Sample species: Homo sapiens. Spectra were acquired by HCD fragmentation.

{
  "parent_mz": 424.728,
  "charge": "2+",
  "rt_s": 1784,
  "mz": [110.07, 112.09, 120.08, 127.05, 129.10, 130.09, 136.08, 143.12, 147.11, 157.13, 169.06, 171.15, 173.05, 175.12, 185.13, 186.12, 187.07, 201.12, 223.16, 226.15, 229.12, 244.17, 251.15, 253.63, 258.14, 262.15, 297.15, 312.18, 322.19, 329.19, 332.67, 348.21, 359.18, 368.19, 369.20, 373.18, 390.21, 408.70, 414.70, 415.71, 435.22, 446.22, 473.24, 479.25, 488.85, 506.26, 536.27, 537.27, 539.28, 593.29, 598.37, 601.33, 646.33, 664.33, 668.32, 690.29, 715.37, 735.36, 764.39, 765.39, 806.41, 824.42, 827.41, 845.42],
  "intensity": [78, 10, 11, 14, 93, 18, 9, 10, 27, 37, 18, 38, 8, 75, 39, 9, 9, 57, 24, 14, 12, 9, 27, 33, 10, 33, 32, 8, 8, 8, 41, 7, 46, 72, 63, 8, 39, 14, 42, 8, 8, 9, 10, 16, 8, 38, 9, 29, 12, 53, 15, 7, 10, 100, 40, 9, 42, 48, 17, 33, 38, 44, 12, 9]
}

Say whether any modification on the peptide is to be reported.
The answer is no.

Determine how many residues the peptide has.
8 residues.

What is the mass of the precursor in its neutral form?
847.441 Da, found by subtracting 1.00728 from the m/z and multiplying the difference by 2.

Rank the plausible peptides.
LAASHGHR
Est. probability: 0.99

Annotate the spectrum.
y1+ 175.12, y2+ 312.18, y3+ 369.20, y4+ 506.26, y4++ 253.63, y5+ 593.29, y5++ 297.15, y6+ 664.33, y6++ 332.67, y7+ 735.36, y7++ 368.19, b2+ 185.13, y7-H2O++ 359.18, a2+ 157.13, imm. H 110.07, imm. R-NH3 112.09